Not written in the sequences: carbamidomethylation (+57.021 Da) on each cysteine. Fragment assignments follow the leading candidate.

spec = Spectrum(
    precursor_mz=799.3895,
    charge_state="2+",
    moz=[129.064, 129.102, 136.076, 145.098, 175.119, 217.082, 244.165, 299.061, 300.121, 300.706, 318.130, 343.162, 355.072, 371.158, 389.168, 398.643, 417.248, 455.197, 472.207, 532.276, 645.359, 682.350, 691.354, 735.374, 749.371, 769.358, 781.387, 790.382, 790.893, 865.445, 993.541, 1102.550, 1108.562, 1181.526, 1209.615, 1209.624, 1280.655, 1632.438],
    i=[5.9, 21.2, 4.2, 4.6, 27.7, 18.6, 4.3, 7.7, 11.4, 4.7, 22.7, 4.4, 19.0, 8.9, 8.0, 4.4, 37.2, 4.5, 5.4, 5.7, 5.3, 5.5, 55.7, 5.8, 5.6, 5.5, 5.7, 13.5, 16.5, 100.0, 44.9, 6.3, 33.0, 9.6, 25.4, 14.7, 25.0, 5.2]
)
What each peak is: y1 (175.119); y3 (417.248); y4 (532.276); y5 (645.359); y7 (865.445); y8 (993.541); y9 (1108.562); y10 (1209.615); y11 (1280.655); y12^2 (691.354); b2 (217.082); b3 (318.130); b4 (389.168); b11 (1181.526); y12-H2O^2 (682.350); b3-H2O (300.121); b4-H2O (371.158); b5-H2O (472.207); p-H2O^2 (790.382); immonium Y (136.076)
Matches: {"TDTATDKGYLDIER": "99%"}
Elemental formula: C67H108N18O27; Backbone bonds with an ion: 10 of 13; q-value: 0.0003; Protein match: Aminopeptidase N (pepN, A0A7H8UIF1); Neutral mass: 1596.764 Da

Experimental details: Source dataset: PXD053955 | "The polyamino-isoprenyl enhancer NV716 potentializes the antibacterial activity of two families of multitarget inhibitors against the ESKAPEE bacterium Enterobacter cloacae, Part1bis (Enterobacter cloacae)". Origin (species): Enterobacter cloacae. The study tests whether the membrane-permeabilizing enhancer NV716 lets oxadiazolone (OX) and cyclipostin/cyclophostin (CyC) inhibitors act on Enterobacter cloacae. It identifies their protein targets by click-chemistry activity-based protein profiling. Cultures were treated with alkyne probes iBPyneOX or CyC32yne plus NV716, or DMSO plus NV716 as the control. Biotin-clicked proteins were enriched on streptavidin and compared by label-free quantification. Recorded for this sample: strain: ATCC 23355; material: cell lysate; extract: streptavidin enrichment of click-labelled proteins. Proteins were cut into peptides with trypsin. Acquisition instrument: Q Exactive Plus. Fragment peaks have been charge-reduced to 1+ wherever their charge could be determined.